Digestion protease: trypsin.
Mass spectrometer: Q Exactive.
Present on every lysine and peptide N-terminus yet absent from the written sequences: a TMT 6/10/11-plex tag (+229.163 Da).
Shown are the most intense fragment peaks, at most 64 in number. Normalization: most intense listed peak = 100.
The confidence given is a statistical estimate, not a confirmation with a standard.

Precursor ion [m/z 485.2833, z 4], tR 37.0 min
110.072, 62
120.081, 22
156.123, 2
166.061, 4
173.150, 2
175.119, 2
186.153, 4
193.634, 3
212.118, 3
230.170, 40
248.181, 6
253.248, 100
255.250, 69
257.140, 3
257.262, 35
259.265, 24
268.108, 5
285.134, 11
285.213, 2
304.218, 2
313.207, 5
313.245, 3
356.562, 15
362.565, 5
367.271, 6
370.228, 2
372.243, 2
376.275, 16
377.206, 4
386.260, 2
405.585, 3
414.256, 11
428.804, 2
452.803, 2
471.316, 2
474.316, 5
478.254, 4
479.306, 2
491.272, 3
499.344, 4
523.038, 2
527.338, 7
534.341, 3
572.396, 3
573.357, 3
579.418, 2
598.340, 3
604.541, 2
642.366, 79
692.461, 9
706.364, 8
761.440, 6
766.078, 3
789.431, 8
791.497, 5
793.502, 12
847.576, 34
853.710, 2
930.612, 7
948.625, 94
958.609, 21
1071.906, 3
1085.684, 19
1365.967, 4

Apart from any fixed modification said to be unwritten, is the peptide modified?
Yes. To report: oxidation on M1.

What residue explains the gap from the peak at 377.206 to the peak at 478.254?
Spacing 101.048 -> threonine (T), residue mass 101.048.

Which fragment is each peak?
376.275 y1, 367.271 y2^2, 847.576 y3, 948.625 y4, 1085.684 y5, 362.565 y5^3, 377.206 b1, 478.254 b2, 706.364 b4, 930.612 y4-H2O, 534.341 y5-H2O^2, 414.256 b2-CH4SO, 527.338 b3-CH4SO, 642.366 b4-CH4SO, 789.431 b5-CH4SO, 573.357 int(TNK), 110.072 immonium H, 120.081 immonium F, 230.170 cleaved tag

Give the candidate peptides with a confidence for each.
  M[+15.9949]TLDFHTNKK [99%]